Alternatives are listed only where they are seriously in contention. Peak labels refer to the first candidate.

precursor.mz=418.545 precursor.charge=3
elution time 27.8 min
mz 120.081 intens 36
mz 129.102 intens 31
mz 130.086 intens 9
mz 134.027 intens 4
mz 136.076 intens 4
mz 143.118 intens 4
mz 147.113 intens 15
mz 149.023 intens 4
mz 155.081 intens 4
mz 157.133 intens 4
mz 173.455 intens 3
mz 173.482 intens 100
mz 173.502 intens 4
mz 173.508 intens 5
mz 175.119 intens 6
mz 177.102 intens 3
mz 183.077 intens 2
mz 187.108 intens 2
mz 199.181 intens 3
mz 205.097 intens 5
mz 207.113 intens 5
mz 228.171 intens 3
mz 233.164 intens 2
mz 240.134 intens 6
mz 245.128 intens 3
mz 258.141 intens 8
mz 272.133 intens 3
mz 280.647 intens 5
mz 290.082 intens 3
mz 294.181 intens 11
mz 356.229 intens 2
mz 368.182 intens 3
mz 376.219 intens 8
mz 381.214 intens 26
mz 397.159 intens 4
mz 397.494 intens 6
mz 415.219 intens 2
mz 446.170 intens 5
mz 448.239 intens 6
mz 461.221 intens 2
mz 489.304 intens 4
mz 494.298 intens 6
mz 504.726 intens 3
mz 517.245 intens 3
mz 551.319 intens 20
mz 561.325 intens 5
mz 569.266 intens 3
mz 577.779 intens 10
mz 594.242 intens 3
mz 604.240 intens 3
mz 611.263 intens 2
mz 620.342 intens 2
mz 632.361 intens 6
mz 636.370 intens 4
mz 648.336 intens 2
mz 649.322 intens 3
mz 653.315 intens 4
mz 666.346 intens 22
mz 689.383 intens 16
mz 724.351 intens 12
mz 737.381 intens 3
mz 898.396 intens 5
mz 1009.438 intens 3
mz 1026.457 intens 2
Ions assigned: y1 = 147.113, y2 = 294.181, y3 = 381.214, y4 = 494.298, y5 = 551.319, y6 = 666.346, y7 = 737.381, y8 = 898.396, y9 = 1026.457, y10²⁺ = 577.779, b2 = 228.171, b3 = 356.229, b4 = 517.245, y1-H2O = 129.102, y1-NH3 = 130.086, y6-H2O = 648.336, y6-NH3 = 649.322, y9-NH3 = 1009.438, y9-H2O²⁺ = 504.726, y10-NH3²⁺ = 569.266, imm. F = 120.081
Sequence: VKQC[+58.0055]AN[+0.9840]GISFK 0.99
Modified residues: carboxymethylation on C4 and deamidation on N6; Chemical formula: C54H88N14O18S; Monoisotopic mass: 1252.6122 Da; Explained intensity: 43%; Measured neutral mass: 1252.613 Da; Order not shown by the fragments: none

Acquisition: Material from Sus scrofa was analysed. Experimental condition: material: vocal fold; treatment: decellularized. Cleavage enzyme: trypsin. Recorded on Orbitrap Fusion.